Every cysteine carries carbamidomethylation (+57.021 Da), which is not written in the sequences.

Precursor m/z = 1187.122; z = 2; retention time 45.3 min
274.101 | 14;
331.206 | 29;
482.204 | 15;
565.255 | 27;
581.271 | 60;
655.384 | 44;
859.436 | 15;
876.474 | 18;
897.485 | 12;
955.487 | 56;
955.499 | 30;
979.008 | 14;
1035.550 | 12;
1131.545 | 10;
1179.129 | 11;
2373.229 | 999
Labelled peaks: y3 331.21, y7 655.38, y10 955.50, y20^2 1035.55, b5 581.27, b8 876.47, b8-NH3 859.44, precursor 2373.23
Possible sequences:
1. FGVNYPVVGSWVIGDQPAGVGVR	90%
PTMs: none | Chemical formula: C110H165N29O30 | Share of listed intensity explained: 88% | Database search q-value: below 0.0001 | Protein's organism: Caulobacter vibrioides

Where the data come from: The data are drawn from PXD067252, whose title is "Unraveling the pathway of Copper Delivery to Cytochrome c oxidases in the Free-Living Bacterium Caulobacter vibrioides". The sample analysed here came from Caulobacter vibrioides NA1000. Experimental condition: strain: NA1000; material: whole cells. The protease used was trypsin. Spectra were acquired on timsTOF Pro.